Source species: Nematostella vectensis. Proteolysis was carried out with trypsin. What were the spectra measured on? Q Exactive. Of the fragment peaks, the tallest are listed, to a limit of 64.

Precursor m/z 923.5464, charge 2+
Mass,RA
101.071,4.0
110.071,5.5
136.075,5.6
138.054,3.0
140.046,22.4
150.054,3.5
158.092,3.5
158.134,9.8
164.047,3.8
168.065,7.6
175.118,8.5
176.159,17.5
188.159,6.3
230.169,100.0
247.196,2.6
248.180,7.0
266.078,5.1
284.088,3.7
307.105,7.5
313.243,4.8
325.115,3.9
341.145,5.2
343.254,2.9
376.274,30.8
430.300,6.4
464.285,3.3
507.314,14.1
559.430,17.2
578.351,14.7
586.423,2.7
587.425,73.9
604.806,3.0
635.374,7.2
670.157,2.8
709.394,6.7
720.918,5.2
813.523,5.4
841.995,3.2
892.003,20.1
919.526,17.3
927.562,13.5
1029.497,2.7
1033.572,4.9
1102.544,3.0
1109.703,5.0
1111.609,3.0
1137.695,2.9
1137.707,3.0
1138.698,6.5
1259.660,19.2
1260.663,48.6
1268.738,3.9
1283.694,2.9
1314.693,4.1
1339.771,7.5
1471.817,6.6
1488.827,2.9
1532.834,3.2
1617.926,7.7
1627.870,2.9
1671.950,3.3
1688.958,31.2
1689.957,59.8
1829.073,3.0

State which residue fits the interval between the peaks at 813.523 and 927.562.
The spacing of 114.039 matches asparagine (N), whose residue mass is 114.043.

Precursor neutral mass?
The value is 1845.078 Da, the product of (m/z − 1.00728) and 2.

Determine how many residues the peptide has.
Length: 10 residues.

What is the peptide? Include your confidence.
[TMT6plex]-K[TMT6plex]PENPLMAMK[TMT6plex]
Confidence in the match: 99%

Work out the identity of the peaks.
{"230.169": "intact tag", "341.145": "int(PEN)", "376.274": "y1", "507.314": "y2", "559.430": "a1", "578.351": "y3", "587.425": "b1", "709.394": "y4", "813.523": "b3", "919.526": "y6", "927.562": "b4", "1033.572": "y7", "1109.703": "a6", "1137.707": "b6", "1259.660": "y9", "1268.738": "b7", "1339.771": "b8"}

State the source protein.
Uncharacterized protein (NEMVEDRAFT_v1g233305, A7SK16), residues 363 to 372.